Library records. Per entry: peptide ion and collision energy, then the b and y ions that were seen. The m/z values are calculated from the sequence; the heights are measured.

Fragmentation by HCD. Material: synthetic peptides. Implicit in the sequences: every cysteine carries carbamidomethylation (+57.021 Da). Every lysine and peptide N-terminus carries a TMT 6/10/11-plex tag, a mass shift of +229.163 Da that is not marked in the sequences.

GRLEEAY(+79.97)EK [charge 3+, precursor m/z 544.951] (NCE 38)
[
222.150[340] "b2++"
343.213[649] "b4++"
376.276[999] "y1"
407.735[709] "b5++"
410.196[90] "y4++"
443.253[200] "b6++"
505.318[480] "y2"
564.768[200] "b7++"
629.289[270] "b8++"
748.348[460] "y3"
819.385[370] "y4"
885.499[60] "b6"
948.428[70] "y5"
]

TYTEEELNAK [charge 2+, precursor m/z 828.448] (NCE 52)
[
331.218[999] "b1"
376.276[280] "y1"
447.313[120] "y2"
494.281[280] "b2"
561.356[60] "y3"
595.329[170] "b3"
674.440[30] "y4"
724.371[140] "b4"
853.414[80] "b5"
982.457[20] "b6"
]

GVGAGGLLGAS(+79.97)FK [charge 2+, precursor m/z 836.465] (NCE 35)
[
287.192[270] "b1"
376.276[999] "y1"
386.260[290] "b2"
443.282[120] "b3"
514.319[180] "b4"
523.344[220] "y2"
571.340[100] "b5"
628.362[250] "b6"
693.373[90] "y12++"
741.446[310] "b7"
854.530[400] "b8"
911.551[100] "b9"
982.588[120] "b10"
]

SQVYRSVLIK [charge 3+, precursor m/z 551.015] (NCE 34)
[
376.276[999] "y1"
432.250[999] "b5++"
489.360[999] "y2"
544.329[500] "b3"
602.444[500] "y3"
]

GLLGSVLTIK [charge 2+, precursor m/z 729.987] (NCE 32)
[
287.192[210] "b1"
376.276[999] "y1"
400.276[649] "b2"
489.360[320] "y2"
513.360[559] "b3"
570.381[220] "b4"
590.407[529] "y3"
657.413[400] "b5"
703.492[549] "y4"
756.482[500] "b6"
802.560[160] "y5"
869.566[340] "b7"
889.592[190] "y6"
946.613[549] "y7"
970.613[290] "b8"
1059.698[320] "y8"
1083.698[200] "b9"
1172.782[90] "y9"
]

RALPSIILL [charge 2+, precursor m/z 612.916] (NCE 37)
[
132.102[40] "y1"
245.186[250] "y2"
334.226[20] "b4++"
377.742[350] "b5++"
386.271[30] "b1"
434.284[929] "b6++"
457.308[20] "b2"
490.826[999] "b7++"
547.368[240] "b8++"
570.393[40] "b3"
754.477[190] "b5"
839.560[290] "y8"
867.561[509] "b6"
980.645[260] "b7"
1093.729[20] "b8"
]

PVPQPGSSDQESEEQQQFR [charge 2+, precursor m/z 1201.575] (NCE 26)
[
175.119[60] "y1"
322.187[30] "y2"
327.223[30] "b1"
426.291[999] "b2"
450.246[30] "y3"
578.305[30] "y4"
651.403[380] "b4"
706.363[80] "y5"
805.477[20] "b6"
835.406[50] "y6"
876.377[140] "y15++"
892.509[40] "b7"
979.541[30] "b8"
988.933[150] "y17++"
1051.480[110] "y8"
1094.568[240] "b9"
1180.523[50] "y9"
1222.627[30] "b10"
1308.582[310] "y10"
1351.669[70] "b11"
1438.701[20] "b12"
1510.641[30] "y12"
1567.744[40] "b13"
1696.786[40] "b14"
1751.747[250] "y15"
1976.858[330] "y17"
]

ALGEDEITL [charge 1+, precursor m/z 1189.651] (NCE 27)
[
301.207[180] "b1"
414.291[280] "b2"
471.313[80] "b3"
600.355[230] "b4"
715.382[719] "b5"
844.425[769] "b6"
889.451[60] "y8"
957.509[999] "b7"
1058.557[450] "b8"
]

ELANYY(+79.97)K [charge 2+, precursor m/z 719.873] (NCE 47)
[
359.213[999] "b1"
376.276[230] "y1"
472.297[370] "b2"
543.334[240] "b3"
619.305[80] "y2"
657.377[240] "b4"
782.369[50] "y3"
820.440[50] "b5"
896.412[20] "y4"
967.449[20] "y5"
]

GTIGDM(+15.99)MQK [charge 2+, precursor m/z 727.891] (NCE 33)
[
376.276[444] "y1"
388.239[222] "b2"
501.323[333] "b3"
504.334[222] "y2"
673.372[999] "b5"
782.410[222] "y4"
954.459[111] "y6"
]

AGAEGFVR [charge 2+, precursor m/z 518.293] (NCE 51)
[
175.119[999] "y1"
274.187[90] "y2"
301.207[240] "b1"
304.164[40] "y5++"
358.229[380] "b2"
421.256[30] "y3"
429.266[569] "b3"
478.277[230] "y4"
558.308[649] "b4"
607.320[30] "y5"
615.330[689] "b5"
678.357[20] "y6"
735.378[100] "y7"
762.398[20] "b6"
]

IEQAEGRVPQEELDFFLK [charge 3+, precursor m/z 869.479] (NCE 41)
[
343.254[509] "b1"
376.276[999] "y1"
472.297[480] "b2"
489.360[480] "y2"
507.283[330] "b7++"
556.817[30] "b8++"
600.355[360] "b3"
636.428[270] "y3"
669.372[50] "b10++"
671.393[290] "b4"
733.894[100] "b11++"
747.906[20] "y10++"
783.497[390] "y4"
798.415[140] "b12++"
800.435[230] "b5"
854.957[30] "b13++"
857.457[110] "b6"
875.490[40] "y12++"
898.524[160] "y5"
904.001[80] "y13++"
912.470[470] "b14++"
968.523[80] "y14++"
986.005[60] "b15++"
1004.041[10] "y15++"
1011.608[50] "y6"
1013.558[60] "b7"
1059.539[40] "b16++"
1068.070[20] "y16++"
1112.626[30] "b8"
1132.592[20] "y17++"
1140.650[30] "y7"
1269.693[30] "y8"
1494.804[50] "y10"
]

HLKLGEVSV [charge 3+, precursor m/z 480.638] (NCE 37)
[
118.086[110] "y1"
184.118[20] "b1++"
205.118[200] "y2"
240.660[20] "b2++"
367.229[210] "b1"
419.289[320] "b3++"
475.831[130] "b4++"
480.313[100] "b2"
480.800[100] "y7++"
504.342[250] "b5++"
568.863[999] "b6++"
618.397[130] "b7++"
661.913[40] "b8++"
]